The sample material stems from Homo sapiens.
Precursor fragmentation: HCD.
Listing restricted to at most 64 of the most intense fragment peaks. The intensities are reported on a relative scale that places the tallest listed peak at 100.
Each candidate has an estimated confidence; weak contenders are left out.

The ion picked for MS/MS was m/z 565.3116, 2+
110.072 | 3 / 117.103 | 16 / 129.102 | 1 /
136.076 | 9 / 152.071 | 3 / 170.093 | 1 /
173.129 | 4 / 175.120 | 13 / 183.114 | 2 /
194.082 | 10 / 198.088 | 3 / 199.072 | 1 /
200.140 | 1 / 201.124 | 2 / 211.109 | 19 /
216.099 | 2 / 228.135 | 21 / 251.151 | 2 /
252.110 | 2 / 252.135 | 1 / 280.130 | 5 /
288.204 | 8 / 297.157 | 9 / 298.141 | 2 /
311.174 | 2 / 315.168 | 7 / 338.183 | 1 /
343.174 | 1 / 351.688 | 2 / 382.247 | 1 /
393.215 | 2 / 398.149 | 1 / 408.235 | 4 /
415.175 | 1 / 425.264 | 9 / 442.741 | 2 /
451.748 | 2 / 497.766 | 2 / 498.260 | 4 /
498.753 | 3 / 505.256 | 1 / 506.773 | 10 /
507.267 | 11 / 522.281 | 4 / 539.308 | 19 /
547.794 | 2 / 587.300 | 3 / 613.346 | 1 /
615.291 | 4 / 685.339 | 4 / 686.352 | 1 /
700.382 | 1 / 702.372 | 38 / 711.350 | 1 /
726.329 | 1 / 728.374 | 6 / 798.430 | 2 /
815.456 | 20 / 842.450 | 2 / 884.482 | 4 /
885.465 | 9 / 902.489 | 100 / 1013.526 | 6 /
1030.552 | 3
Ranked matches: {"VQSLYNHLR": "confident, 99%"}
Mods: none
Molecular formula: C50H80N16O14
Explained intensity: 82%
Precursor neutral mass: 1128.609 Da
Annotation:
m/z 110.072: imm. H
m/z 136.076: imm. Y
m/z 173.129: int SL-CO
m/z 175.120: y1+
m/z 183.114: int SL-H2O
m/z 198.088: int QS-H2O
m/z 200.140: a2+
m/z 201.124: int SL
m/z 211.109: b2-NH3+
m/z 216.099: int QS
m/z 228.135: b2+
m/z 251.151: int HL
m/z 252.110: int NH
m/z 288.204: y2+
m/z 297.157: b3-H2O+
m/z 298.141: b3-NH3+
m/z 315.168: b3+
m/z 343.174: y5-NH3++
m/z 351.688: y5++
m/z 408.235: y6++
m/z 415.175: int YNH
m/z 425.264: y3+
m/z 442.741: y7-H2O++
m/z 451.748: y7++
m/z 506.773: y8-H2O++
m/z 507.267: y8-NH3++
m/z 522.281: y4-NH3+
m/z 539.308: y4+
m/z 685.339: y5-NH3+
m/z 702.372: y5+
m/z 798.430: y6-NH3+
m/z 815.456: y6+
m/z 884.482: y7-H2O+
m/z 885.465: y7-NH3+
m/z 902.489: y7+
m/z 1013.526: y8-NH3+
m/z 1030.552: y8+